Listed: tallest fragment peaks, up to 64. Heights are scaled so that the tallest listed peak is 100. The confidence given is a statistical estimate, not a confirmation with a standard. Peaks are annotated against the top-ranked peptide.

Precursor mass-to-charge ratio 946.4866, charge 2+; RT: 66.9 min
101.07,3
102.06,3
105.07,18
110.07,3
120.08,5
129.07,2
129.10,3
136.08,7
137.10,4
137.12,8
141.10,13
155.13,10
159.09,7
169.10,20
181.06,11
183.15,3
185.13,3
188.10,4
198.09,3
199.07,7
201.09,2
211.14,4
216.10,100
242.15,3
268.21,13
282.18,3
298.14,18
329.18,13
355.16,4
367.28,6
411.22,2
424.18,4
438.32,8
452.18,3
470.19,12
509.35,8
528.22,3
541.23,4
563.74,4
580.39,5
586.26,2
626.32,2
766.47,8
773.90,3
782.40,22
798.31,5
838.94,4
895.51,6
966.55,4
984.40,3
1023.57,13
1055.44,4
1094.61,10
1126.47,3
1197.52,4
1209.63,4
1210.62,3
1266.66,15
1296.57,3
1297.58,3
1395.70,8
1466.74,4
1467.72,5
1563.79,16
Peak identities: {"155.13": "y1 +K[+8.0142]", "268.21": "y2 +L", "367.28": "y3 +V", "438.32": "y4 +A", "509.35": "y5 +A", "580.39": "y6 +A", "766.47": "y7 +W", "895.51": "y8 +E", "966.55": "y9 +A", "1023.57": "y10 +G", "1094.61": "y11 +A", "1209.63": "y12 +D", "1266.66": "y13 +G", "1395.70": "y14 +E", "1466.74": "y15 +A", "1563.79": "y16 +P", "782.40": "y16(2+)", "838.94": "y17(2+) +L", "216.10": "b2 +SQ", "329.18": "b3 +L", "626.32": "b6 +PAE", "137.12": "y1-H2O", "198.09": "b2-H2O", "199.07": "b2-NH3", "188.10": "a2", "129.07": "int(AG)", "141.10": "int(PA-CO)", "169.10": "int(PA)", "183.15": "int(LP-CO)", "201.09": "int(AE)", "211.14": "int(LP)", "242.15": "int(QL)", "282.18": "int(LPA)", "298.14": "int(PAE)", "355.16": "int(PAEG)", "411.22": "int(LPAE)", "470.19": "int(PAEGD)", "541.23": "int(PAEGDA)", "101.07": "immonium Q", "102.06": "immonium E", "159.09": "immonium W"}
Potential peptides: {"SQLPAEGDAGAEWAAAVLK[+8.0142]": 0.99}
Molecular formula: C77[13C]6H130N20[15N]2O28 | Calculated mass: 1890.9567 Da | Precursor error: +1.0 ppm | Cleavages seen: 17 of 18 | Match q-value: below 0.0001 | From protein: Mediator of DNA damage checkpoint protein 1 (MDC1, Q14676) | Location: 598-616 | Neutral mass: 1890.959 Da

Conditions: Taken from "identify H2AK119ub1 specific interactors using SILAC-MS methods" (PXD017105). Sampled organism(s): Homo sapiens. Recorded for this sample: strain: HEK293T; material: nuclear extract pull-down; extract: mononucleosome pull-down, in-gel digest; bait: H2AK119ub1 mononucleosome and unmodified H2A mononucleosome mixed. Digestion: trypsin. The spectra come from Q Exactive, and fragmentation was by HCD.